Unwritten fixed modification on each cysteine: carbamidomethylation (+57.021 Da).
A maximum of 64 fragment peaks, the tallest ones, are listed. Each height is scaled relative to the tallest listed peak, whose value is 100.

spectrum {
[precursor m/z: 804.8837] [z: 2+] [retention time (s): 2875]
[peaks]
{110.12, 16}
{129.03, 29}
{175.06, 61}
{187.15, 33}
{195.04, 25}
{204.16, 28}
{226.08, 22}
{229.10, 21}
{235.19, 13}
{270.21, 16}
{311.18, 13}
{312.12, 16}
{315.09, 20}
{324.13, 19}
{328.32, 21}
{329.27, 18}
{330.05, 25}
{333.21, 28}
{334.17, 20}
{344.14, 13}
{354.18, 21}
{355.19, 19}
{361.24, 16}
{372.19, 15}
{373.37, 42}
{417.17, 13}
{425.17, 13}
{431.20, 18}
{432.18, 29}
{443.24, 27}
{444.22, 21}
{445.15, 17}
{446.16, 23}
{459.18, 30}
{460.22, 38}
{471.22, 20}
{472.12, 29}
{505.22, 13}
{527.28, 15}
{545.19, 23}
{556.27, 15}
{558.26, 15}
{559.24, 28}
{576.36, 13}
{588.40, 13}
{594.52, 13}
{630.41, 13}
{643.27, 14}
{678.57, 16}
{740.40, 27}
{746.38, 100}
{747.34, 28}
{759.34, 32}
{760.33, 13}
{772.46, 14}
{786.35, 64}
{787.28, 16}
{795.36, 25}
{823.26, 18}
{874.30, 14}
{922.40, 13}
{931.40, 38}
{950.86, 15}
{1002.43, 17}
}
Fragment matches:
175.06  y1
823.26  y6
195.04  b2
324.13  b3
558.26  b5
786.35  b7
643.27  y10++ or a6
110.12  Imm-H
787.28  b7 M+1
Peptide: GHEPHIDPM[Oxidation]LQYR
Est. probability: 0.90
Modifications: oxidation on M9
Chemical formula: C70H105N21O21S
Monoisotopic mass: 1607.7515 Da
Error: +0.9 ppm
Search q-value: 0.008
Residues whose order the peaks leave open: G1-H2, P4-H5, I6-D7, P8-Y12

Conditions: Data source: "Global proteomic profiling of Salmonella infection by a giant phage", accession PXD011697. Material from Salmonella phage SPN3US was analysed. Sample details: material: cells; medium: M9CA medium with glucose. Digestion of the proteins employed trypsin. The instrument was Orbitrap Fusion Lumos. Fragment tolerance: 0.5 m/z.